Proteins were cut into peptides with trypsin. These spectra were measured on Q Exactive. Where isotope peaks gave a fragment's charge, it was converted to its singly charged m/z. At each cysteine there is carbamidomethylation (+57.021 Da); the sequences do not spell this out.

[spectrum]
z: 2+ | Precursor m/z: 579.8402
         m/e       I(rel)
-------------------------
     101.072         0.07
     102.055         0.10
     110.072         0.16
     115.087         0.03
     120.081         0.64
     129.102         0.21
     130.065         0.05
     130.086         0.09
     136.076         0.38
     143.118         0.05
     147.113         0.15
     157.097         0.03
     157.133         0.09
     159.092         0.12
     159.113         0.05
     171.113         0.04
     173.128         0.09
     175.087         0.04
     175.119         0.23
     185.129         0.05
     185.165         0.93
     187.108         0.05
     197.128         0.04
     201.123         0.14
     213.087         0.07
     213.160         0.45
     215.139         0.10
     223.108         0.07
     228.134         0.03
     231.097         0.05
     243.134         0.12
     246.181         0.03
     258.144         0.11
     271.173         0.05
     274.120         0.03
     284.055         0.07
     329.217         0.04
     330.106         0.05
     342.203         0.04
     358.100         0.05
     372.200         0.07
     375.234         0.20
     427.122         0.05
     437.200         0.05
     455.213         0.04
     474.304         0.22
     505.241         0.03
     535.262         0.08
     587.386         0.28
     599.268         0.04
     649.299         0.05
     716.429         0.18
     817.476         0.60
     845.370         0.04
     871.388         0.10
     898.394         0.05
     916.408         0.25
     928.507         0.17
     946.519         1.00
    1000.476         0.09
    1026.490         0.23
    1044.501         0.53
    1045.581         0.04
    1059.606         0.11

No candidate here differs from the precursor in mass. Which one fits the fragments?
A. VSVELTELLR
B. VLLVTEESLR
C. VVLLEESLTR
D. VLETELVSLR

Which one? D, VLETELVSLR. Matched b and y fragment ions: 3 for A, 5 for B, 2 for C and 10 for D.

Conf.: 99%
Interpreted peaks: immonium E (102.055), internal VS-CO (159.113), internal SL-CO (173.128), y1 (175.119), a2 (185.165), internal VS (187.108), internal SL (201.123), internal ET-H2O (213.087), b2 (213.160), internal LE-CO (215.139), internal ET (231.097), internal LE (243.134), y2-NH3 (271.173), b3 (342.203), y3 (375.234), y4 (474.304), y5 (587.386), y6 (716.429), y7 (817.476), y8-H2O (928.507), y8 (946.519), y9 (1059.606)